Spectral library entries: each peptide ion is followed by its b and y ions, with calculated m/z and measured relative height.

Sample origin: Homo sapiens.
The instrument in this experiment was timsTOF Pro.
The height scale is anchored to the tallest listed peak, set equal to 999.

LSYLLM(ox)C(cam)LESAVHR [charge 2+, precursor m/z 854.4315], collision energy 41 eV
312.178 [847] <y2>
364.187 [886] <b3>
411.246 [648] <y3>
477.271 [582] <b4>
482.283 [284] <y4>
569.315 [999] <y5>
590.355 [542] <b5>
698.358 [814] <y6>
737.390 [291] <b6>
811.442 [483] <y7>
897.421 [212] <b7>
971.473 [463] <y8>
1118.508 [291] <y9>
1139.547 [291] <b9>
1231.592 [66] <y10>
1533.744 [218] <b13>

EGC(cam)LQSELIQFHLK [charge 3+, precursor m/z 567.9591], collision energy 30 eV
397.256 [999] <y3>
544.324 [864] <y4>
588.245 [922] <b5>
672.383 [903] <y5>
785.467 [577] <y6>
898.551 [442] <y7>
1027.594 [384] <y8>
1114.625 [230] <y9>

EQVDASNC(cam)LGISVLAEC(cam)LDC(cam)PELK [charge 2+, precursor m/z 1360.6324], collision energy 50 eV
486.292 [939] <y4>
543.241 [666] <b5>
646.323 [802] <y5>
744.316 [590] <b7>
761.350 [999] <y6>
874.434 [726] <y7>
904.346 [379] <b8>
1017.431 [545] <b9>
1034.464 [787] <y8>
1074.452 [151] <b10>
1163.507 [348] <y9>
1187.536 [711] <b11>
1347.628 [787] <y11>
1486.721 [530] <b14>
1533.729 [681] <y13>
1557.758 [833] <b15>
1703.834 [454] <y15>

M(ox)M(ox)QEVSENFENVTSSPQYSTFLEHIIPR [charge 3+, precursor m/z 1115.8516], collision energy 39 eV
423.137 [487] <b3>
552.179 [999] <b4>
651.248 [624] <b5>
867.322 [837] <b7>
1348.154 [999] <y23²⁺>

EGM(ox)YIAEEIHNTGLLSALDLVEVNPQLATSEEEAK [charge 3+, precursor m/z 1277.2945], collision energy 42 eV
347.193 [631] <y3>
476.235 [810] <y4>
497.170 [431] <b4>
601.799 [631] <y11²⁺>
605.278 [494] <y5>
610.254 [957] <b5>
658.820 [568] <y12²⁺>
681.291 [547] <b6>
692.310 [589] <y6>
793.357 [589] <y7>
844.403 [315] <b15²⁺>
864.395 [452] <y8>
977.479 [252] <y9>
993.007 [999] <y18²⁺>
1037.494 [683] <b19²⁺>
1094.036 [652] <b20²⁺>
1128.584 [231] <y21²⁺>
1143.570 [431] <b21²⁺>
1202.590 [116] <y11>
1208.091 [231] <b22²⁺>
1257.625 [568] <b23²⁺>
1314.647 [904] <b24²⁺>
1316.633 [473] <y12>
1321.182 [484] <y25²⁺>
1389.711 [589] <y26²⁺>
1415.701 [452] <y13>
1483.744 [599] <b27²⁺>
1510.775 [515] <y28²⁺>
1519.263 [599] <b28²⁺>
1544.744 [463] <y14>

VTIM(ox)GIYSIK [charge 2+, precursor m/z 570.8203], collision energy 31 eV
260.197 [315] <y2>
314.207 [446] <b3>
347.229 [518] <y3>
461.243 [196] <b4>
510.292 [541] <y4>
623.376 [149] <y5>
680.398 [619] <y6>
827.433 [999] <y7>
940.517 [202] <y8>
1041.565 [518] <y9>

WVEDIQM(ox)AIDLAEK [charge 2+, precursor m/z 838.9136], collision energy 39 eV
286.155 [821] <b2>
347.193 [506] <y3>
415.198 [807] <b3>
460.277 [698] <y4>
530.225 [575] <b4>
575.304 [438] <y5>
688.388 [137] <y6>
759.425 [561] <y7>
771.367 [671] <b6>
906.460 [684] <y8>
1034.519 [999] <y9>
1262.630 [876] <y11>
1330.635 [479] <b11>
1391.672 [780] <y12>
1490.741 [725] <y13>

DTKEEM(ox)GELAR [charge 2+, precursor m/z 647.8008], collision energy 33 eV
345.177 [422] <b3>
359.240 [788] <y3>
474.219 [718] <b4>
545.304 [577] <y5>
603.262 [999] <b5>
692.340 [802] <y6>
821.382 [746] <y7>
950.425 [661] <y8>